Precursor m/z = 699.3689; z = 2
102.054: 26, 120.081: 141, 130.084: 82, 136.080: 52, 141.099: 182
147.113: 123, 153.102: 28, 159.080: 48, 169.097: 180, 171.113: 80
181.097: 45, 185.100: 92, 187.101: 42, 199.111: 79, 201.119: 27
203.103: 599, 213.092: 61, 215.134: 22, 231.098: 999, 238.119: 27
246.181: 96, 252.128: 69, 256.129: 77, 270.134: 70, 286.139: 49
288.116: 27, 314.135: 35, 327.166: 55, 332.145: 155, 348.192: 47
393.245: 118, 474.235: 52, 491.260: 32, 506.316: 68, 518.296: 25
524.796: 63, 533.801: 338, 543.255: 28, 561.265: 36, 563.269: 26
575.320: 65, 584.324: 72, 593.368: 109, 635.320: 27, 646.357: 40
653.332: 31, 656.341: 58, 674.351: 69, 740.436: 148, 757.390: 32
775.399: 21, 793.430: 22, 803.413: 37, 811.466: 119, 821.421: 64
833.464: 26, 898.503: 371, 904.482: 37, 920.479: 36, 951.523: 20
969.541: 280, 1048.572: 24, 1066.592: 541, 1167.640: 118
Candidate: TETPASAFSLFVK 99%
Modified residues: none; Molecular formula: C65H100N14O20; Observed mass: 1396.723 Da
Labelled peaks: immonium E (102.054); immonium F (120.081); y1-NH3 (130.084); y1 (147.113); internal PA (169.097); a2 (203.103); b2 (231.098); internal PAS-H2O (238.119); y2 (246.181); internal PAS (256.129); b3-H2O (314.135); internal PASA (327.166); b3 (332.145); internal FSL (348.192); internal PASAF (474.235); y10-H2O^2 (524.796); y10^2 (533.801); internal PASAFS (561.265); y11-H2O^2 (575.320); y11^2 (584.324); y5 (593.368); y6 (740.436); y7 (811.466); y8 (898.503); y9-H2O (951.523); y9 (969.541); y10 (1066.592); y11 (1167.640)

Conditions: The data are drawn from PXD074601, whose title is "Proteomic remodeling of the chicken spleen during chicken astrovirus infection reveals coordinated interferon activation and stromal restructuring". Sample origin: Gallus gallus. Recorded for this sample: strain: specific-pathogen-free White Leghorn; material: spleen; time: 4 days post-infection. The digestion used trypsin. Note that the instrument was Q Exactive.